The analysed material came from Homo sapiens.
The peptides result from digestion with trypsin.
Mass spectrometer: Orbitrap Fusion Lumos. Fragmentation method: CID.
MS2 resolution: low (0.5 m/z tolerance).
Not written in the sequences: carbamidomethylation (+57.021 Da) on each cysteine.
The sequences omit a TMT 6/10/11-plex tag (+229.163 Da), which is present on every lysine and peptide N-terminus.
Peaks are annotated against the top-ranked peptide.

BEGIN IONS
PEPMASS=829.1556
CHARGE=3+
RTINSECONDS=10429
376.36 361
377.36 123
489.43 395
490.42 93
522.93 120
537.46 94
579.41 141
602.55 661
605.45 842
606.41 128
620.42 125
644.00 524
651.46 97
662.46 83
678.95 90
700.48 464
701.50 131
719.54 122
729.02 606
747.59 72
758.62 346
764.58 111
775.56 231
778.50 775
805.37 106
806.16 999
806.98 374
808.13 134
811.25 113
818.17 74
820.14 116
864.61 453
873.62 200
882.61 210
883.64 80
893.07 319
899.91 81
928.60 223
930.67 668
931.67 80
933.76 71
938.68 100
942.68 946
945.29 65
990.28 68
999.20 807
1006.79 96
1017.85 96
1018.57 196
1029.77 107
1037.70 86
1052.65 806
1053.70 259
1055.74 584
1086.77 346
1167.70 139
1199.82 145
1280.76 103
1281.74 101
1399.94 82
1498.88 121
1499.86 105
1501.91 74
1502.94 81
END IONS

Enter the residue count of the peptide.
Number of residues: 20.

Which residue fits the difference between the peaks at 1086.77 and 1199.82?
The residue mass of leucine or isoleucine (L/I) is 113.08, which matches the gap of 113.05.

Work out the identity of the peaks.
y1+ +K (376.36); y2+ +L (489.43); y3+ +L (602.55); y5+ +GV (758.62); y6+ +D (873.62); y7+ +G (930.67); y8+ +V (1029.77); y9+ +G (1086.77); y10+ +L (1199.82); y13+ +GLE (1498.88); b3+ +HLG (537.46); b8++ (522.93); b9++ +L (579.41); b10++ +E (644.00); b11+ +L (1399.94); b11++ (700.48); b12++ +G (729.02); b13++ +V (778.50); b15++ +GD (864.61); b16++ +G (893.07); b17++ +V (942.68); b18++ +L (999.20); b19++ +L (1055.74); b17-H2O++ (933.76); b18-H2O++ (990.28); y1+ M+1 (377.36); y2+ M+1 (490.42); y7+ M+1 (931.67); y13+ M+1 (1499.86)

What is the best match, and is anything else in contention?
HLGPPQQGLELGVGDGVLLK - 99%